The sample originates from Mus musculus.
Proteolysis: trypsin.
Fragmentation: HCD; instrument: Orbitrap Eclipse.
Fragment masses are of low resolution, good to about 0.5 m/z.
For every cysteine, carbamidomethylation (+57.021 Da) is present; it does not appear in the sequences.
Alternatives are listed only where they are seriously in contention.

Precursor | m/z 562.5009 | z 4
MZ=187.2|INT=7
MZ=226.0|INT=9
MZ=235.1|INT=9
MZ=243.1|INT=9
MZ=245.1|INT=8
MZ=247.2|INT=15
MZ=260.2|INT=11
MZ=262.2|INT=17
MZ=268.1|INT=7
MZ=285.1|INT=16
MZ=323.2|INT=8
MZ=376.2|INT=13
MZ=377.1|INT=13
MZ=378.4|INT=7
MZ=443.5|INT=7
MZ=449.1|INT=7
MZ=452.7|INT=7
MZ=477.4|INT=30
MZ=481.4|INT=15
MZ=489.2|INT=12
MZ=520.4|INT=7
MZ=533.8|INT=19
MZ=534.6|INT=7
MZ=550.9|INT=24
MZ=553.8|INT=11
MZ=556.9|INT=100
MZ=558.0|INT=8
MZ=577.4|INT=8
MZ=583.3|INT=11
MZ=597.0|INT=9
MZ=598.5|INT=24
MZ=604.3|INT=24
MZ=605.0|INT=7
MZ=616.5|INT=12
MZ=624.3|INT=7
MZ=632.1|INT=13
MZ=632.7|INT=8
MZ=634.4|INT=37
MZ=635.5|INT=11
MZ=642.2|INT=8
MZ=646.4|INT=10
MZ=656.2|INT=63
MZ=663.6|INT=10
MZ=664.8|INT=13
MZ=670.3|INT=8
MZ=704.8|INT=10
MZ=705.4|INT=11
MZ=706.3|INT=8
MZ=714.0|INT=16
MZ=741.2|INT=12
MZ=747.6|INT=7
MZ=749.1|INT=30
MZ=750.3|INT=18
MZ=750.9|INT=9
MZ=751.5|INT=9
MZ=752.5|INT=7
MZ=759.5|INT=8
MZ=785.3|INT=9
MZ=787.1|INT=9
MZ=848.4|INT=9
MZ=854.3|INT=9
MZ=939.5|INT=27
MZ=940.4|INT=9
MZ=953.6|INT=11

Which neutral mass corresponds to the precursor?
2245.974 Da = 4 × (m/z − 1.00728).

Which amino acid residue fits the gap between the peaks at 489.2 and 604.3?
That is a gap of 115.1, so it matches aspartate (D) (residue mass 115.0).

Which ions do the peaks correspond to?
247.2: y2, 489.2: y4, 245.1: y4(2+), 604.3: y5, 285.1: b2, 785.3: b6, 953.6: b8, 477.4: b8(2+), 533.8: b9(2+), 598.5: b10(2+), 656.2: b11(2+), 749.1: b13(2+), 848.4: y7-H2O

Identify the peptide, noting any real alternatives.
1) FHEFHSPALEDADFDNKPM	99%

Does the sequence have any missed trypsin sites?
Missed sites: 0.